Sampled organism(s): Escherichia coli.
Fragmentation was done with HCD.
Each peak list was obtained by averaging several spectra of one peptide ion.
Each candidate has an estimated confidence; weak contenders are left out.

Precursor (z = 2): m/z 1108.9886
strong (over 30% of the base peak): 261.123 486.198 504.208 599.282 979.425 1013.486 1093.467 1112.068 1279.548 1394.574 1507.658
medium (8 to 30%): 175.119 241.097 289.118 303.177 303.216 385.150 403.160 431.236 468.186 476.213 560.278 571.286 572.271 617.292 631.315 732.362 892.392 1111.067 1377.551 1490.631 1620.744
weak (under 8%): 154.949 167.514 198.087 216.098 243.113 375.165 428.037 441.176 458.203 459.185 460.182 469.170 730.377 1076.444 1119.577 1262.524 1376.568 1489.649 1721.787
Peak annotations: y1 at 175.119, y2 at 303.177, y3 at 431.236, y4 at 560.278, y5 at 631.315, y6 at 732.362, y7 at 892.392, y8 at 979.425, y9 at 1093.467, y10 at 1279.548, y11 at 1394.574, y12 at 1507.658, y13 at 1620.744, y14 at 1721.787, y9-NH3 at 1076.444, y10-NH3 at 1262.524, y11-H2O at 1376.568, y11-NH3 at 1377.551, y12-H2O at 1489.649, y12-NH3 at 1490.631, int. NT-H2O at 198.087, int. NT at 216.098
Candidate: M(+15.99)SFNTIIDWNSC(+57.02)TAEQQR - 99%
Modifications: oxidation on M1 and carbamidomethylation on C12
Monoisotopic mass: 2215.9627 Da
Matched intensity: 50%
Protein match: Histidinol dehydrogenase (hisD, P06988)
Position in protein: 1-18
Species: Escherichia coli
Order taken from the database: M1-N4